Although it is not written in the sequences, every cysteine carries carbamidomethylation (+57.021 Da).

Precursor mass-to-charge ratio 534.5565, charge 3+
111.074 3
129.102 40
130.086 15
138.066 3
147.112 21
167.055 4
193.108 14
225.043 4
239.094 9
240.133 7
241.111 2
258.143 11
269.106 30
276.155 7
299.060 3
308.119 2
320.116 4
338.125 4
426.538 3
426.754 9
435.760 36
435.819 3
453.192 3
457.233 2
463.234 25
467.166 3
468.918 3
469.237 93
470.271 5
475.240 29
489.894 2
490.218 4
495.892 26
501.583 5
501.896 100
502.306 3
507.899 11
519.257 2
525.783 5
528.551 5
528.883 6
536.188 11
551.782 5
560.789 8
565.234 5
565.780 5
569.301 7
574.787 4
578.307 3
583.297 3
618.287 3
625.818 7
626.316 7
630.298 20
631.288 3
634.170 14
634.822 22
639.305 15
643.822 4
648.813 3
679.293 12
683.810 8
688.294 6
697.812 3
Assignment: HMS[+79.9663]ES[+79.9663]PNRKVEK
Confidence in the match: 99%
Modifications: phosphorylation on S3 and phosphorylation on S5
Chemical formula: C59H102N20O26P2S
Calculated mass: 1600.6470 Da
Precursor error: +0.4 ppm
Share of listed intensity explained: 45%
Backbone bonds with an ion: 5 of 11
Source protein: Peptidyl-prolyl cis-trans isomerase G (Ppig, A2AR02)
Species: Mus musculus
Matched peaks: 147.11 -> y1 +K | 276.16 -> y2 +E | 435.76 -> y7++ | 519.26 -> y8++ +S[+79.9663] | 269.11 -> b2 +HM | 129.10 -> y1-H2O | 130.09 -> y1-NH3 | 258.14 -> y2-H2O | 426.75 -> y7-H2O++ | 470.27 -> y8-H3PO4++ | 618.29 -> y10-H3PO4++ | 683.81 -> y11-H3PO4++ | 338.13 -> b3-H3PO4 | 467.17 -> b4-H3PO4 | 634.17 -> b5-H3PO4 | 565.23 -> b9-H3PO4++ | 679.29 -> b11-H3PO4++ | 241.11 -> a2 | 501.90 -> parent-H3PO4+++ | 528.55 -> parent-H2O+++ | 528.88 -> parent-NH3+++

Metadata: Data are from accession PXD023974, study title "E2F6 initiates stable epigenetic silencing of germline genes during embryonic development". Organism(s): Mus musculus. Conditions of this sample: strain: E14TG2a embryonic stem cells; material: nuclear extract; genotype: control (no tagged E2F6); treatment: anti-HA immunoprecipitation. The data come from Q Exactive Plus.